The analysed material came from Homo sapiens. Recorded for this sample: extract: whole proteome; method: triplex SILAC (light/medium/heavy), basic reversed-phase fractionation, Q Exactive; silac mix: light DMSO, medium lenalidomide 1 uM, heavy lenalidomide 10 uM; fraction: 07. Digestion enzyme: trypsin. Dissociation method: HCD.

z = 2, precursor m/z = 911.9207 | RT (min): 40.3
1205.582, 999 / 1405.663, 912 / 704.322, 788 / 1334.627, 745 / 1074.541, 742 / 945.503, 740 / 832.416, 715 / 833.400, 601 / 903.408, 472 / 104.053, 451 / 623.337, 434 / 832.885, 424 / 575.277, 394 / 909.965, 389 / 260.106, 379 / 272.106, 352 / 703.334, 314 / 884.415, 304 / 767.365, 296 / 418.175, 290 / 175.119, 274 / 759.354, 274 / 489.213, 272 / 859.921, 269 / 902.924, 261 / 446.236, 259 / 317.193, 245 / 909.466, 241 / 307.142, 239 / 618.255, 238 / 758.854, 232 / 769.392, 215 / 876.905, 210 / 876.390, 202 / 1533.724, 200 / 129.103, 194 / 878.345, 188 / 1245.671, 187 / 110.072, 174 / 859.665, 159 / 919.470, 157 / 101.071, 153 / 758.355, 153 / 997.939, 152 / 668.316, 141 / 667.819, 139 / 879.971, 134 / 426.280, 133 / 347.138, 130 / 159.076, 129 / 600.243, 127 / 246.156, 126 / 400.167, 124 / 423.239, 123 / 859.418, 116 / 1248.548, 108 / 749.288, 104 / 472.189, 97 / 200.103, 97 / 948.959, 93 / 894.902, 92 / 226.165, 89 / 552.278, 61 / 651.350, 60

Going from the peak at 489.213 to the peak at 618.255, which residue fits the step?
The separation is 129.042, consistent with glutamate (E) at residue mass 129.043.

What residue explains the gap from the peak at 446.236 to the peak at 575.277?
The interval measures 129.041 and matches glutamate (E), residue mass 129.043.

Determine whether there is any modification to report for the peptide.
No, none.

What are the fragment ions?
[(175.12, "y_1 +R"), (246.16, "y_2 +A"), (317.19, "y_3 +A"), (446.24, "y_4 +E"), (575.28, "y_5 +E"), (704.32, "y_6 +E"), (832.42, "y_7 +K"), (945.50, "y_8 +L"), (1074.54, "y_9 +E"), (1205.58, "y_10 +M"), (1334.63, "y_11 +E"), (667.82, "y_11++"), (1405.66, "y_12 +A"), (703.33, "y_12++"), (1533.72, "y_13 +Q"), (767.37, "y_13++"), (832.89, "y_14++ +M"), (159.08, "b_2 +AS"), (418.18, "b_4 +MQ"), (489.21, "b_5 +A"), (618.26, "b_6 +E"), (878.35, "b_8 +ME"), (758.36, "y_13-H2O++"), (758.85, "y_13-NH3++"), (272.11, "b_3-H2O"), (400.17, "b_4-H2O"), (472.19, "b_5-NH3"), (600.24, "b_6-H2O"), (903.41, "parent-NH3++"), (200.10, "internal-QA"), (260.11, "internal-MQ"), (347.14, "internal-SMQ"), (101.07, "imm Q"), (104.05, "imm M"), (668.32, "y_11++ iso1"), (759.35, "y_13-NH3++ iso1")]

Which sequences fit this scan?
ASMQAEMELKEEEAAR, 99%

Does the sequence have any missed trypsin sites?
1 (after K10).

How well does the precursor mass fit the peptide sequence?
Computed m/z 911.9191, giving +1.7 ppm error.